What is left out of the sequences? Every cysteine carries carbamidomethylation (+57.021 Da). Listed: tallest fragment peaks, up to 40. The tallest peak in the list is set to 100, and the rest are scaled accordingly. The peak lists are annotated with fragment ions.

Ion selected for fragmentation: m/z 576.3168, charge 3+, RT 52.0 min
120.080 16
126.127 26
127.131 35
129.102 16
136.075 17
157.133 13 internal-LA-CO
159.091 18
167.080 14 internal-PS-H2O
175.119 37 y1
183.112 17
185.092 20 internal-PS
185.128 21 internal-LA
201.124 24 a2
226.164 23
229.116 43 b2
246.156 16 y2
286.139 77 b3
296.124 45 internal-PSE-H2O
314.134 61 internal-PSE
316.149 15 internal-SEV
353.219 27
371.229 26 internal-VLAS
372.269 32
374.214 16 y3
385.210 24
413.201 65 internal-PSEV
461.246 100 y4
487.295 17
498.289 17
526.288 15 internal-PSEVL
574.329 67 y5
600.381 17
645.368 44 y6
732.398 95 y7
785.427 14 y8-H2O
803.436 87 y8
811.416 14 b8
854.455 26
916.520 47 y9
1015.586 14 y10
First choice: LDGIPSEVLASALSQAR
Chance of being right: 99%
Calculated mass: 1725.9261 Da | Matched intensity: 75% | Protein: Polyribonucleotide nucleotidyltransferase (pnp, A0AA45R2Y9) | Residues: 539-555 | Organism: Actinosynnema pretiosum | Residues whose order the peaks leave open: L1-D2, I4-E7

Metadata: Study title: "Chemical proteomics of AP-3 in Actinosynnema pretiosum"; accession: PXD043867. Organism of origin: Actinosynnema pretiosum. Sample conditions: strain: ATCC 31280; material: mycelium cell lysate; genotype: wild type; extract: photoaffinity probe pull-down, streptavidin enrichment; tmt mix: dead-YNE control probe (126) and QG-YNE AP-3 probe (127). Digestion: trypsin. MS2 spectra: HCD, acquired on Orbitrap Fusion Lumos.